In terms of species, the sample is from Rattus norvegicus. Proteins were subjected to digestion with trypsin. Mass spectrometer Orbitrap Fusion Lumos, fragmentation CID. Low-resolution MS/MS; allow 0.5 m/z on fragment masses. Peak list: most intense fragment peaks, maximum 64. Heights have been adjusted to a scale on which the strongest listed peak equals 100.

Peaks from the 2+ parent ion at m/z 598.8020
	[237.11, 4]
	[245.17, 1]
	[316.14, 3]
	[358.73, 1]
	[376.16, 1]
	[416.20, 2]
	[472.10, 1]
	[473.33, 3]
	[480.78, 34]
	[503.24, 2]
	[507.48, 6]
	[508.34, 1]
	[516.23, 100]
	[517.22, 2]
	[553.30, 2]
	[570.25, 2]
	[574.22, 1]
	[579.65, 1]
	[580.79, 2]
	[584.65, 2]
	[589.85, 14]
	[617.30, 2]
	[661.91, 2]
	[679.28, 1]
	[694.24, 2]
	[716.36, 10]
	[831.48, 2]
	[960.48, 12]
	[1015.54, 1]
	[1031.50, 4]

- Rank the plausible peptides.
  [TMT6plex]-SSVNVDEAF, confident, 99%

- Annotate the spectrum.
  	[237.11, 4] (y2)
	[245.17, 1] (?)
	[316.14, 3] (?)
	[358.73, 1] (?)
	[376.16, 1] (a2)
	[416.20, 2] (?)
	[472.10, 1] (?)
	[473.33, 3] (?)
	[480.78, 34] (?)
	[503.24, 2] (b3)
	[507.48, 6] (?)
	[508.34, 1] (?)
	[516.23, 100] (?)
	[517.22, 2] (?)
	[553.30, 2] (?)
	[570.25, 2] (?)
	[574.22, 1] (?)
	[579.65, 1] (?)
	[580.79, 2] (?)
	[584.65, 2] (?)
	[589.85, 14] (prec-H2O^2)
	[617.30, 2] (b4)
	[661.91, 2] (?)
	[679.28, 1] (?)
	[694.24, 2] (?)
	[716.36, 10] (b5)
	[831.48, 2] (b6)
	[960.48, 12] (b7)
	[1015.54, 1] (?)
	[1031.50, 4] (b8)